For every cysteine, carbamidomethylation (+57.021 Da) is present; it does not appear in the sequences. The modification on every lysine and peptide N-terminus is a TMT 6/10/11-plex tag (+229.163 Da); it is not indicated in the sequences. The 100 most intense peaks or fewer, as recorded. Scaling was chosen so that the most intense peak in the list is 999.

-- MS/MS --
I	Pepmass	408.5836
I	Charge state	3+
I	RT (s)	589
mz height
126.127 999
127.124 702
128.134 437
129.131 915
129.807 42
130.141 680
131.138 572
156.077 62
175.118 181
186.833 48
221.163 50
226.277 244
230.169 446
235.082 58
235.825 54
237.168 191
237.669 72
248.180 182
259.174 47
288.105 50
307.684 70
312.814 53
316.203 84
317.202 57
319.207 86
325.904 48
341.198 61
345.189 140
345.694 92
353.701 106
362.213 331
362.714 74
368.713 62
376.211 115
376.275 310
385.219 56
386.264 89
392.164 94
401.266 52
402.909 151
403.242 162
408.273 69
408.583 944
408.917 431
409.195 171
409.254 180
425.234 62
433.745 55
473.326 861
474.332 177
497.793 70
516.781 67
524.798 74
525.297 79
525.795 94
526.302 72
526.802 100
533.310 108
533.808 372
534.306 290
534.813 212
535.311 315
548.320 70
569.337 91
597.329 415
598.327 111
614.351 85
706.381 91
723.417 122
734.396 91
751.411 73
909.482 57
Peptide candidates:
1. GRGNHPK, 0.75
Precursor neutral mass: 1222.729 Da
What each peak is: tag reporter at 126.127, tag reporter at 127.124, tag reporter at 128.134, tag reporter at 129.131, tag reporter at 130.141, tag reporter at 131.138, intact tag at 230.169, y2^2+ at 237.168, y2^2+ isotope at 237.669, b4^2+ at 307.684, b5^2+ at 376.211, y1 at 376.275, parent-NH3^3+ at 402.909, parent-NH3^3+ isotope at 403.242, parent^3+ at 408.583, parent^3+ isotope at 408.917, parent^3+ 2nd isotope at 409.254, y2 at 473.326, y2 isotope at 474.332, b4-NH3 at 597.329, b4-NH3 isotope at 598.327, b4 at 614.351, a5 at 723.417, b5-NH3 at 734.396, b5 at 751.411

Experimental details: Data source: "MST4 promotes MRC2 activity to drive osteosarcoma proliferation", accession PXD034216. The sample is from Homo sapiens. Digestion of the proteins employed trypsin. Instrument and fragmentation method: Orbitrap Fusion, HCD.